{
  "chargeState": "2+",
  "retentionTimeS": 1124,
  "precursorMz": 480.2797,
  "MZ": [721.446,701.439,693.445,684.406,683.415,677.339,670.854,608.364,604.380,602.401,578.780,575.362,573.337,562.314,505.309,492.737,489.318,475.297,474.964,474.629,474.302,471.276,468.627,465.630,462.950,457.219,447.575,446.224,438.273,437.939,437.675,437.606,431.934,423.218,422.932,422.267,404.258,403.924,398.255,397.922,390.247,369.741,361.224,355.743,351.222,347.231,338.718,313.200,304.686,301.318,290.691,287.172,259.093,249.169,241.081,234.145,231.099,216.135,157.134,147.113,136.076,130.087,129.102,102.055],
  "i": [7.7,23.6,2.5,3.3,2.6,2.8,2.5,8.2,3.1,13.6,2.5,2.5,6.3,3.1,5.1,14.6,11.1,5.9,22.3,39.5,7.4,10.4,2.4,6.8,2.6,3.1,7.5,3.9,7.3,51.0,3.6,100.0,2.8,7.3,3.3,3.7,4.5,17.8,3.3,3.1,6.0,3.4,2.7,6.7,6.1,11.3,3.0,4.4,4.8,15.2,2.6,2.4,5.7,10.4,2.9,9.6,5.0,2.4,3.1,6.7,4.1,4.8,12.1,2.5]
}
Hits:
1. EEVIVRSK - highly likely, 90%
Modifications: none | Formula: C41H74N12O14 | Calculated monoisotopic mass: 958.5447 Da | Error: +0.1 ppm | Backbone bonds with an ion: 6 of 7 | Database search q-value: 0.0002 | Precursor neutral mass: 958.545 Da | Residues whose order the peaks leave open: none
Peak assignments: 102.055 a1 | 129.102 y1-H2O | 130.087 y1-NH3 | 147.113 y1 | 216.135 y2-H2O | 231.099 a2 | 234.145 y2 | 241.081 b2-H2O | 259.093 b2 | 390.247 y3 | 471.276 p-H2O 2+ | 489.318 y4 | 602.401 y5

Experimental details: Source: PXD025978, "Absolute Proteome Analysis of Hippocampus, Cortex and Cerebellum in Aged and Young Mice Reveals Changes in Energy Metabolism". The origin of the sample is Mus musculus. Recorded for this sample: strain: C57BL/10J; extract: SDS lysate, MED FASP LysC and trypsin digest. Proteolytic enzyme: trypsin. Tandem mass spectra were obtained on Q Exactive HF by means of HCD fragmentation.